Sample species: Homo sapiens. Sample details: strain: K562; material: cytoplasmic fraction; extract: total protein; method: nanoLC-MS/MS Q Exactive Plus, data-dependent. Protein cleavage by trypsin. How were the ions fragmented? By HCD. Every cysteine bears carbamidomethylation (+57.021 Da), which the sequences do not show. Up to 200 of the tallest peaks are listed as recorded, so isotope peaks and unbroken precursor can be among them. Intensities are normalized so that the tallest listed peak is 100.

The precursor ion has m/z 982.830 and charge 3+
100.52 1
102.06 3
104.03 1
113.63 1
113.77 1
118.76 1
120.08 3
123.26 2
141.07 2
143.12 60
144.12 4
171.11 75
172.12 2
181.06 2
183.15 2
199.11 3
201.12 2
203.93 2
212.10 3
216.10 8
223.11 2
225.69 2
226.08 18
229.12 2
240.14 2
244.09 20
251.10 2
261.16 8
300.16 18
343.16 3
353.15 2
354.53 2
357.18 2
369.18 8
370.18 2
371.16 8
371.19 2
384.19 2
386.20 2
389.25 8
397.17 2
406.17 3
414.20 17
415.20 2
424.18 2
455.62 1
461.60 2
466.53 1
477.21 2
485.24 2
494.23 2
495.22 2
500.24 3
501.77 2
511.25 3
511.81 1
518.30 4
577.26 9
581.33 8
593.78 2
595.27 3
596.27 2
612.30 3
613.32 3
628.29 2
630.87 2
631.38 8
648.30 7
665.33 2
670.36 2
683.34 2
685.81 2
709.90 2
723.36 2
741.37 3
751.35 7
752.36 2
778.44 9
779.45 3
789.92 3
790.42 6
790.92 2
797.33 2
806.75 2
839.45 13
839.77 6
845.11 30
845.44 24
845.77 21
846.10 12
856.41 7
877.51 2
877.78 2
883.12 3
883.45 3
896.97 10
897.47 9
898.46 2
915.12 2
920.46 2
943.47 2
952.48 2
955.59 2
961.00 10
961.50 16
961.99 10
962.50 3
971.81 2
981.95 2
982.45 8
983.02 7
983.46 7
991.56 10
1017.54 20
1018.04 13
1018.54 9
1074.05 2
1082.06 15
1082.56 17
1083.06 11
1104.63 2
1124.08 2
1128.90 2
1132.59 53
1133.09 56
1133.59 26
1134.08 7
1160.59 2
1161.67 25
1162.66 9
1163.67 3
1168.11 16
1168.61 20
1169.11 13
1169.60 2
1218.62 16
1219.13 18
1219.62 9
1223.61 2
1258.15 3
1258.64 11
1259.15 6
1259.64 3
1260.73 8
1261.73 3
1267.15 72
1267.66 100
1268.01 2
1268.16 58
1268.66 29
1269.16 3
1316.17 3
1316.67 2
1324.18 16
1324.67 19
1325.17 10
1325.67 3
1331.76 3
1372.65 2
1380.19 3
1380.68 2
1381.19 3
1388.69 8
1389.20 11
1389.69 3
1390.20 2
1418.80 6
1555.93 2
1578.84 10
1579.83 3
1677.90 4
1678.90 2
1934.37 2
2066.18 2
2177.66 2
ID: AVENPTATEIQDVCSAVGLNVFLEKNK
Confidence: fairly confident
Alternative assignments: none in contention
Modifications: only the fixed ones | Calculated monoisotopic mass: 2945.4804 Da | Bonds covered: 24 of 26 | Source protein: Signal recognition particle 19 kDa protein (SRP19, P09132) | Location: 40-66 | Organism: Homo sapiens | Observed mass: 2945.468 Da | Stretches of unproven order: A1-V2, N26-K27
Labelled peaks: 102.06 imm. E, 120.08 imm. F, 143.12 a2, 144.12 a2 iso1, 171.11 b2, 172.12 b2 iso1, 199.11 internal PT, 201.12 internal VE-CO, 212.10 internal NP, 216.10 internal EN-CO, 226.08 internal EN-H2O, 229.12 internal VE, 244.09 internal EN, 261.16 y2, 300.16 b3, 343.16 internal VEN, 357.18 internal IQD, 371.19 internal EIQ, 384.19 internal NPTA, 386.20 a4, 389.25 y3, 397.17 b4-NH3, 414.20 b4, 415.20 b4 iso1, 494.23 b5-NH3, 500.24 internal PTATE, 511.25 b5, 518.30 y4, 581.33 y10^2+, 595.27 b6-NH3, 596.27 b6-NH3 iso1, 612.30 b6, 613.32 internal PTATEI, 630.87 y11^2+, 631.38 y5, 665.33 b7-H2O, 683.34 b7, 709.90 y13^2+, 778.44 y6, 779.45 y6 iso1, 789.92 y14^2+, 839.45 y15^2+, 877.51 y7, 883.12 y24^3+, 883.45 y24^3+ iso1, 896.97 y16^2+, 897.47 y16^2+ iso1, 952.48 y17-NH3^2+, 961.00 y17^2+, 961.50 y17^2+ iso1, 961.99 y17^2+ iso2, 962.50 y17^2+ iso3, 991.56 y8, 1017.54 y18^2+, 1018.04 y18^2+ iso1, 1018.54 y18^2+ iso2, 1082.06 y19^2+, 1082.56 y19^2+ iso1, 1083.06 y19^2+ iso2, 1104.63 y9, 1132.59 y20^2+, 1133.09 y20^2+ iso1, 1133.59 y20^2+ iso2, 1134.08 y20^2+ iso3, 1161.67 y10, 1168.11 y21^2+, 1168.61 y21^2+ iso1, 1169.11 y21^2+ iso2, 1169.60 y21^2+ iso3, 1218.62 y22^2+, 1219.13 y22^2+ iso1, 1219.62 y22^2+ iso2, 1258.15 y23-H2O^2+, 1258.64 y23-NH3^2+, 1259.15 y23-NH3^2+ iso1, 1259.64 y23-NH3^2+ iso2, 1260.73 y11, 1261.73 y11 iso1, 1267.15 y23^2+, 1267.66 y23^2+ iso1, 1268.16 y23^2+ iso2, 1268.66 y23^2+ iso3, 1324.18 y24^2+, 1324.67 y24^2+ iso1, 1325.17 y24^2+ iso2, 1325.67 y24^2+ iso3, 1331.76 y12, 1380.19 y25-NH3^2+, 1380.68 y25-NH3^2+ iso1, 1381.19 y25-NH3^2+ iso2, 1388.69 y25^2+, 1389.20 y25^2+ iso1, 1389.69 y25^2+ iso2, 1390.20 y25^2+ iso3, 1418.80 y13, 1578.84 y14, 1579.83 y14 iso1, 1677.90 y15, 1678.90 y15 iso1